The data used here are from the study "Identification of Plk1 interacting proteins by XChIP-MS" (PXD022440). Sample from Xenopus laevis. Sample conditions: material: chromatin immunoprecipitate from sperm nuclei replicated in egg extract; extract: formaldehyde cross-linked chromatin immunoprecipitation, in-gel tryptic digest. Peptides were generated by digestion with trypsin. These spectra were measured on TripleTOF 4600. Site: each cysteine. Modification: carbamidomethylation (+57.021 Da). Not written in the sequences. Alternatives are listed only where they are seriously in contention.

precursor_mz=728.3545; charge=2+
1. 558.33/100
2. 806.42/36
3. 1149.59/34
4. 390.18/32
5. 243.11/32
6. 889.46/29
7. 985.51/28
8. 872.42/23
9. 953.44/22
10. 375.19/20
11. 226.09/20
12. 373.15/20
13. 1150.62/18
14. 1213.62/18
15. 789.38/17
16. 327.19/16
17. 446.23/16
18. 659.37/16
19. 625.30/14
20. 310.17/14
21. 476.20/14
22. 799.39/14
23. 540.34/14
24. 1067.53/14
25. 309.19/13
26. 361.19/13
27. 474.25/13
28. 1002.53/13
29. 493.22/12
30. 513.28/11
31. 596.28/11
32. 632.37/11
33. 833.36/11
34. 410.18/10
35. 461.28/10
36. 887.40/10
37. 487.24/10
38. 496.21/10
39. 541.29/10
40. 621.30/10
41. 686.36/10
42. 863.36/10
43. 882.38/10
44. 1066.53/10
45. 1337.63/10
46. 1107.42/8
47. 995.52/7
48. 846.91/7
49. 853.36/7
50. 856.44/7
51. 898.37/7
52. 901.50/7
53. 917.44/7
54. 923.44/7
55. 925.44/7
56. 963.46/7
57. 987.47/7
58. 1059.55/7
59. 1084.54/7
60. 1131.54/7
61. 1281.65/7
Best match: NQFLM[+15.9949]M[+15.9949]TPGSIGK
Confidence in the match: high, 99%
Lower-ranked matches: none
Mods: oxidation on M5 and oxidation on M6 | Calculated mass: 1454.6898 Da | Precursor error: +3.2 ppm | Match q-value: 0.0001
Explained peaks:
558.33	y6
806.42	y8
390.18	b3
243.11	b2
953.44	y9
226.09	b2-NH3
373.15	b3-NH3
1213.62	y11
789.38	y8-NH3
659.37	y7
1067.53	y10 13C
461.28	y5
541.29	y6-NH3
1066.53	y10
898.37	b7